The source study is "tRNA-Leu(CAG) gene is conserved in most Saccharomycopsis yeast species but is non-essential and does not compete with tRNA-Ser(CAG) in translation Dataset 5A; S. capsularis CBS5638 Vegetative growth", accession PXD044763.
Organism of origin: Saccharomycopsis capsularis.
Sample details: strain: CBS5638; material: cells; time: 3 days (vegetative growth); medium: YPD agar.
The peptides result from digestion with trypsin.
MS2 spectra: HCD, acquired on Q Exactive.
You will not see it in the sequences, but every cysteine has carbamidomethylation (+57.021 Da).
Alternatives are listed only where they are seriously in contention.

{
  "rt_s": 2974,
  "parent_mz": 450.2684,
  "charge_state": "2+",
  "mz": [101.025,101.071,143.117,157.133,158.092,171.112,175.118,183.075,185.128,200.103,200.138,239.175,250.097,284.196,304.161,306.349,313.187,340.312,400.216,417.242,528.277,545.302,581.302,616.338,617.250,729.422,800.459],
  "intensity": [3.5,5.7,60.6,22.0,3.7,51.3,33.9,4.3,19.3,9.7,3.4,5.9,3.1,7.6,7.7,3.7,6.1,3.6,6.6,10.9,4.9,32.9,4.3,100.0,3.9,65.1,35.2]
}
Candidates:
1. VAIAQLER	very strong
Modifications: none
Elemental formula: C39H70N12O12
Theoretical neutral mass: 898.5236 Da
Error: -1.5 ppm
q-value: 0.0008
Neutral mass: 898.522 Da
Stretches of unproven order: none
Identified fragments: 101.071: immonium Q | 143.117: a2 | 157.133: internal-AI-CO | 158.092: y1-NH3 | 171.112: b2 | 175.118: y1 | 185.128: internal-AI | 200.103: internal-AQ | 284.196: b3 | 304.161: y2 | 313.187: internal-IAQ | 400.216: y3-NH3 | 417.242: y3 | 528.277: y4-NH3 | 545.302: y4 | 616.338: y5 | 729.422: y6 | 800.459: y7